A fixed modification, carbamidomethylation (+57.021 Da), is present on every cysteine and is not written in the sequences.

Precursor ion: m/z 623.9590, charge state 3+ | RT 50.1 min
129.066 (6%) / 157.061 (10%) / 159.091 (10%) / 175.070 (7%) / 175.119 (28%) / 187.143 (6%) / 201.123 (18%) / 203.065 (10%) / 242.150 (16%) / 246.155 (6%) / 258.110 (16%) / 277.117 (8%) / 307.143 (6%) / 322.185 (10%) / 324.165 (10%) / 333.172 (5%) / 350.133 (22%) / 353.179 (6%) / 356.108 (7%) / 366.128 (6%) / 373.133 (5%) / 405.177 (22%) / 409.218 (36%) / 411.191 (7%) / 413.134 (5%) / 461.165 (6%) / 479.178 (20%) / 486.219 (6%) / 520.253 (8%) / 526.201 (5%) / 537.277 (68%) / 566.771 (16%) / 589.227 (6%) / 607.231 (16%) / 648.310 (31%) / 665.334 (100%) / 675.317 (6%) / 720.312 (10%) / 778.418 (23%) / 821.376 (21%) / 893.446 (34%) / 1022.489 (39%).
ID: SDFEQLQEDIQQSFR
Probability: 0.99
Modified residues: none | Molecular formula: C80H120N22O30 | Precursor mass error: +0.6 ppm | Cleavages seen: 13 of 14 | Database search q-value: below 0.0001 | Protein's organism: Nezara viridula | Precursor neutral mass: 1868.855 Da
Marked peaks:
mz,ion
175.070,a2
175.119,y1
203.065,b2
242.150,int. QL
277.117,int. FE
322.185,y2
324.165,y5-H2O++
333.172,y5++
350.133,b3
373.133,int. QED
405.177,int. FEQ
409.218,y3
461.165,b4-H2O
479.178,b4
486.219,int. LQED
520.253,y4-NH3
537.277,y4
566.771,y9-H2O++
589.227,b5-H2O
607.231,b5
648.310,y5-NH3
665.334,y5
720.312,b6
778.418,y6
893.446,y7
1022.489,y8

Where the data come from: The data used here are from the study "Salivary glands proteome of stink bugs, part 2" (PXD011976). Sample species: Nezara viridula. The sample: material: salivary glands; sex and stage: mature female; extract: soluble protein extract, trypsin digest. Digestion of the proteins employed trypsin. Instrument | Q Exactive Plus.